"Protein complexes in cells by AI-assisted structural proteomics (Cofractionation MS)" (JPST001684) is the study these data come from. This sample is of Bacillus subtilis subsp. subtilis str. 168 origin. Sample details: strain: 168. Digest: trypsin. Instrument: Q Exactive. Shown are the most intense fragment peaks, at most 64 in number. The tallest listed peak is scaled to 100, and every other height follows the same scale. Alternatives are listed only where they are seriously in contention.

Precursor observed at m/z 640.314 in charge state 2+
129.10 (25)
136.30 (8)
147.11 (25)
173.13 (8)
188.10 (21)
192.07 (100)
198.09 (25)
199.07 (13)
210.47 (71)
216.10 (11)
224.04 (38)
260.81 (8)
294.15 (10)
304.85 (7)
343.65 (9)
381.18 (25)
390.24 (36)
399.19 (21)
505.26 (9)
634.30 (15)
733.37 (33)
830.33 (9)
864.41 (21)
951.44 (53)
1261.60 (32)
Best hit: QSLSMVEDSGVK, probability 0.99
Formula: C52H90N14O21S
Theoretical neutral mass: 1278.6126 Da
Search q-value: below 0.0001
Protein match: Nucleoid occlusion protein (noc, P37524)
Location: 252-263
Precursor neutral mass: 1278.613 Da
Assigned peaks:
  129.10 y1-H2O
  147.11 y1
  188.10 a2
  198.09 b2-H2O
  199.07 b2-NH3
  216.10 b2
  390.24 y4
  399.19 b4-NH3
  505.26 y5
  634.30 y6
  733.37 y7
  864.41 y8
  951.44 y9